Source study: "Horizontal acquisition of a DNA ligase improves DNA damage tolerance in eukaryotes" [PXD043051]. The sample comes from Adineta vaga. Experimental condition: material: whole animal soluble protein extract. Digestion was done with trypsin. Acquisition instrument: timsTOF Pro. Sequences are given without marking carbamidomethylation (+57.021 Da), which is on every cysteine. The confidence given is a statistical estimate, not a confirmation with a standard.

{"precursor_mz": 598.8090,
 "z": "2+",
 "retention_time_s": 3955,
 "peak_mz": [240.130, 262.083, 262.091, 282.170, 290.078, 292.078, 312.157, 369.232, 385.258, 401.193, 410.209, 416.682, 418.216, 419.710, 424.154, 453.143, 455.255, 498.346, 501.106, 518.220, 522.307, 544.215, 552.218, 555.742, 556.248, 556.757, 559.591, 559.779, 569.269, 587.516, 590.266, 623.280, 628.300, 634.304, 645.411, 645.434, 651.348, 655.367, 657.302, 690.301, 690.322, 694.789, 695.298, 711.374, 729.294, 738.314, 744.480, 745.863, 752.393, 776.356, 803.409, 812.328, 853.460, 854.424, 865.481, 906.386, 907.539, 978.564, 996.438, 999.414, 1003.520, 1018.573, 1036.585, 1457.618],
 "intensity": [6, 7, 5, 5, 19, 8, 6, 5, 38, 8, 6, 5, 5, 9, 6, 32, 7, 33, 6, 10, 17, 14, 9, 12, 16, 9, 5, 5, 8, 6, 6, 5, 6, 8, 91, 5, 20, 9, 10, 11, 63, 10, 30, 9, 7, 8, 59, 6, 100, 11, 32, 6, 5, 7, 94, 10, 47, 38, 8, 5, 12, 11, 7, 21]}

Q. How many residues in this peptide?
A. 9 residues.

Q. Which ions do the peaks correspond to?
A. 385.258 is y3, 498.346 is y4, 645.411 is y5, 744.480 is y6, 907.539 is y7, 1036.585 is y8, 290.078 is b2, 453.143 is b3, 552.218 is b4, 1018.573 is y8-H2O, 262.083 is a2, 410.209 is int. YVF

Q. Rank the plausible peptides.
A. CEYVFIPLR 99%
Another precursor seems to contribute: GCILTELSFR (2+), giving 522.307 is y4, 651.348 is y5, 752.393 is y6, 865.481 is y7, 978.564 is y8